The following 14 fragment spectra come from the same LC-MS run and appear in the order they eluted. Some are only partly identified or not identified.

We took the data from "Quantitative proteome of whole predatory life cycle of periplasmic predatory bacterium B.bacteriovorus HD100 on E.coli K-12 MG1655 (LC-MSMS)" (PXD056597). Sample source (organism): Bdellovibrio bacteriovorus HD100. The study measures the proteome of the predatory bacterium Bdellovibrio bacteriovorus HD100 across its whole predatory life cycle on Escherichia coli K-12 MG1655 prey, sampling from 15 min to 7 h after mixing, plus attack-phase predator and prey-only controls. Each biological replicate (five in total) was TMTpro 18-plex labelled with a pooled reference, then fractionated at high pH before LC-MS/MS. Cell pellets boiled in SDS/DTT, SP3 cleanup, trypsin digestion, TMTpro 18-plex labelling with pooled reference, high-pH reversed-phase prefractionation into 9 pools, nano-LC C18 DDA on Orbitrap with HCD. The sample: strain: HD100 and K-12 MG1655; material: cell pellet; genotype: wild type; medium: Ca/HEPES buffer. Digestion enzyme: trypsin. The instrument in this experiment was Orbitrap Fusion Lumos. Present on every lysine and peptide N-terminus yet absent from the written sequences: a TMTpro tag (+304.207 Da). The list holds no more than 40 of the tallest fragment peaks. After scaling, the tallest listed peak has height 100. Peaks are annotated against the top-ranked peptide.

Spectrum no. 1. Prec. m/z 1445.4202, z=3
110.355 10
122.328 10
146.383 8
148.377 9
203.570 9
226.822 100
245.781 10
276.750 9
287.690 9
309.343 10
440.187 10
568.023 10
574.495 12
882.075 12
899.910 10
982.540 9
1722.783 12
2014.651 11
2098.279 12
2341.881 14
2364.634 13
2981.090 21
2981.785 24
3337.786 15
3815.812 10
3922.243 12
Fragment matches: no assignments
Shortlist: no confident match
Measured neutral mass: 4333.239 Da

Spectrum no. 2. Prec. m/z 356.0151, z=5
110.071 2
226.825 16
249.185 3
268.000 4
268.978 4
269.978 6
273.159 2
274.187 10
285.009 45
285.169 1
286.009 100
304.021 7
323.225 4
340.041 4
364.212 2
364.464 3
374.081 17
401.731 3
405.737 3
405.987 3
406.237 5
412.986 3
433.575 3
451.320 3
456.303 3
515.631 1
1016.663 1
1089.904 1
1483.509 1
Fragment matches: no assignments
Shortlist: no peptide assigned
Measured neutral mass: 1775.039 Da

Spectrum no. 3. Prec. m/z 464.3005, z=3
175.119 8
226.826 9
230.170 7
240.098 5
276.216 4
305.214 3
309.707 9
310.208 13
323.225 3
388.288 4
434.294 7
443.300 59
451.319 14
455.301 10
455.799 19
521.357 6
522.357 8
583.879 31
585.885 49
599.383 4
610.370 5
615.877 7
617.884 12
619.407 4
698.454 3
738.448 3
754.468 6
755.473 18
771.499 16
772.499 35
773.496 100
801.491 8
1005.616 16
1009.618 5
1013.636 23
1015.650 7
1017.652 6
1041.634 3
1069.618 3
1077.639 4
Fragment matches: no assignments
Shortlist: unidentified
Measured neutral mass: 1389.880 Da

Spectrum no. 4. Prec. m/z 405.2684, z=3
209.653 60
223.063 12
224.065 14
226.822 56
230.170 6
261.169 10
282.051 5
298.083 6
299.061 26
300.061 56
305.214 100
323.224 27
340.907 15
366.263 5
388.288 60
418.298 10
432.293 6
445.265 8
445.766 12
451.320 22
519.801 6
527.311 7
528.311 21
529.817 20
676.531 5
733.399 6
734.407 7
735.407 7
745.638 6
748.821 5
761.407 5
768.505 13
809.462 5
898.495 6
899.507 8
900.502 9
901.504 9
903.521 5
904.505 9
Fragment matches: no assignments
Shortlist: not identified
Measured neutral mass: 1212.783 Da

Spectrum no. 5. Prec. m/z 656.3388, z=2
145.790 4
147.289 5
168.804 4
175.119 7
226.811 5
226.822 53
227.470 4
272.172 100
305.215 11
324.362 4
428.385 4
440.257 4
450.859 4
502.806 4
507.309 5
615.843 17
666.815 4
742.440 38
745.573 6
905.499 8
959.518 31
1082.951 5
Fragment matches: no assignments
Shortlist: no peptide assigned
Measured neutral mass: 1310.663 Da

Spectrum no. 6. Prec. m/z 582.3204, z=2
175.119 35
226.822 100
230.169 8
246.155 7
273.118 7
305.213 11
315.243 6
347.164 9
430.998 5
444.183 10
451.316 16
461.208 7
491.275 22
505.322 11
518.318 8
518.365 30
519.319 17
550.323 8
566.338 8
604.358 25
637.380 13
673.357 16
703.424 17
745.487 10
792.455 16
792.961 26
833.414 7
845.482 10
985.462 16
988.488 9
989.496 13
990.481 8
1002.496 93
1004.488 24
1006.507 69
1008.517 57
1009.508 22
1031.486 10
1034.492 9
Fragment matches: {"175.119": "y1", "347.164": "y3", "461.208": "y4", "673.357": "y6", "491.275": "b2", "604.358": "b3", "703.424": "b4", "273.118": "y2-NH3", "444.183": "y4-NH3", "305.213": "whole tag"}
Shortlist: {"GEIVNGDR": 0.75, "another sequence or form": 0.25}
Measured neutral mass: 1162.626 Da

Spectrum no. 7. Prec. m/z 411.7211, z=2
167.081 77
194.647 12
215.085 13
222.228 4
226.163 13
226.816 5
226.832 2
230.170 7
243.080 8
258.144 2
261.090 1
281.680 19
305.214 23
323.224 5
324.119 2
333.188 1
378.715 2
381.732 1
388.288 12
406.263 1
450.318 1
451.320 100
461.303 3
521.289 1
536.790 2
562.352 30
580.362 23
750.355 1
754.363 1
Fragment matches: no assignments
Shortlist: unidentified
Measured neutral mass: 821.428 Da

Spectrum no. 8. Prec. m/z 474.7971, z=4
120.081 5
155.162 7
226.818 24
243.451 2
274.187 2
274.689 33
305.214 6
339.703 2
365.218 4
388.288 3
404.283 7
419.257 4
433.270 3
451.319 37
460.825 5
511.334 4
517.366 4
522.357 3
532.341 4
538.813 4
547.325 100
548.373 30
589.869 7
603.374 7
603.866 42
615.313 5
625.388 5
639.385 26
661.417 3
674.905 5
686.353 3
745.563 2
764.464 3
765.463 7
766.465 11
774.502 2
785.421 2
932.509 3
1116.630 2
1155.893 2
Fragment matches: {"451.319": "y1", "548.373": "y2", "274.689": "y2(2+)", "433.270": "b5(2+)", "547.325": "b7(2+)", "365.218": "b7(3+)", "603.866": "b8(2+)", "639.385": "b9(2+)", "674.905": "b10(2+)", "339.703": "b3-NH3(2+)", "538.813": "b7-NH3(2+)", "305.214": "whole tag"}
Shortlist: {"RPHLGIDLAAPK": 0.95}
Calculated monoisotopic mass: 1895.1602 Da
Matched intensity: 68%
Species: Bdellovibrio bacteriovorus
Measured neutral mass: 1895.159 Da

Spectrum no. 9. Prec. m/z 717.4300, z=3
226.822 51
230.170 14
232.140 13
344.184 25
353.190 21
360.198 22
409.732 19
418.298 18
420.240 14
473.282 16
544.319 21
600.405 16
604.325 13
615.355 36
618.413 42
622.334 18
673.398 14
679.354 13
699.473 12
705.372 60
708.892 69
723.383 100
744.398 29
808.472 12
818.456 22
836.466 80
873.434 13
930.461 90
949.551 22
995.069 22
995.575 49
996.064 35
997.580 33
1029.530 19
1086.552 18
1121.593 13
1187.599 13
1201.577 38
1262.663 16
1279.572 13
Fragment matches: {"673.398": "y7", "1187.599": "y12", "418.298": "b1"}
Shortlist: {"LKLAENAEGAGTVLR": 0.60, "another sequence or form": 0.40}
Measured neutral mass: 2149.268 Da
Another precursor seems to contribute: DTTTIIDGVGEEAAIQGR, 3+, precursor 717.38. Ions: y2 232.140, y3 360.198, y4 473.282, y5 544.319, y6 615.355, b3 622.334, b4 723.383, y7 744.398, b5 836.466, y9 930.461, b6 949.551, y10 1029.530, y11 1086.552, y12 1201.577

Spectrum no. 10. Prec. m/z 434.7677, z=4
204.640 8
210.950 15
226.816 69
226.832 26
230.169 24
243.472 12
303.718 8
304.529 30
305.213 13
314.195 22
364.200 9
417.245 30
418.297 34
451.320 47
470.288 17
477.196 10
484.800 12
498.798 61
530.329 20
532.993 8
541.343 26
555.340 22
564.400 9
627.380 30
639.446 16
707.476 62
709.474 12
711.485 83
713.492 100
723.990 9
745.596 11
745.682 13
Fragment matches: {"417.245": "y3", "530.329": "y4", "627.380": "y5", "314.195": "y5(2+)", "418.297": "b1", "470.288": "b5(2+)", "498.798": "b6(2+)", "555.340": "b7(2+)", "305.213": "whole tag"}
Shortlist: {"ILRDHGIPILER": 0.95}
Calculated monoisotopic mass: 1735.0429 Da
Matched intensity: 29%
Species: Bdellovibrio bacteriovorus
Measured neutral mass: 1735.042 Da

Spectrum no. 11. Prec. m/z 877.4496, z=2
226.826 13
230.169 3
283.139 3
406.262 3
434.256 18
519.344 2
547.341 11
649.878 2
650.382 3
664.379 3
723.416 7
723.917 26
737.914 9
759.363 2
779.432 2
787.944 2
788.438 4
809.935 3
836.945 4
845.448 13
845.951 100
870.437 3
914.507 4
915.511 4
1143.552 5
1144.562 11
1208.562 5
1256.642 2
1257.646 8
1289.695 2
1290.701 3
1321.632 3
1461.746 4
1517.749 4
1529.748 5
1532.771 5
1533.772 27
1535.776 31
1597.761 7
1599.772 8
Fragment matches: no assignments
Shortlist: unidentified
Measured neutral mass: 1752.885 Da

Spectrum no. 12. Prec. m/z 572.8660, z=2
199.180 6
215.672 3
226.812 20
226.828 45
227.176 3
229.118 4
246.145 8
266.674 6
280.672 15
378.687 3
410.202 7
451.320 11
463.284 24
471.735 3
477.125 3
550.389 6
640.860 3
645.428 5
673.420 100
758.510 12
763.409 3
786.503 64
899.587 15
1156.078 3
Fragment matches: {"246.145": "y2", "463.284": "b2", "673.420": "b4", "786.503": "b5", "899.587": "b6", "229.118": "y2-NH3", "645.428": "a4", "758.510": "a5", "199.180": "LI-CO internal", "227.176": "LI internal"}
Shortlist: {"GTPLILIN": 0.75, "another sequence or form": 0.25}
Measured neutral mass: 1143.717 Da

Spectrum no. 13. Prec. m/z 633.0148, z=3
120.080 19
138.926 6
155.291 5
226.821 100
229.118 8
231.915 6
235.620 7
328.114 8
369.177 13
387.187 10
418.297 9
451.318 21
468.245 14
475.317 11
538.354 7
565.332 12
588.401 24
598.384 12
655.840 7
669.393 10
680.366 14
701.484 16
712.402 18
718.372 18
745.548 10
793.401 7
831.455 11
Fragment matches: no assignments
Shortlist: not identified
Measured neutral mass: 1896.023 Da

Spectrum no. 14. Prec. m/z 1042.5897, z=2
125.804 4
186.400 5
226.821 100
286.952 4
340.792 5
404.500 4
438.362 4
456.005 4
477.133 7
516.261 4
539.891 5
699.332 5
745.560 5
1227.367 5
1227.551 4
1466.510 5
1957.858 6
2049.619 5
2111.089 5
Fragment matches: no assignments
Shortlist: no reliable match
Measured neutral mass: 2083.165 Da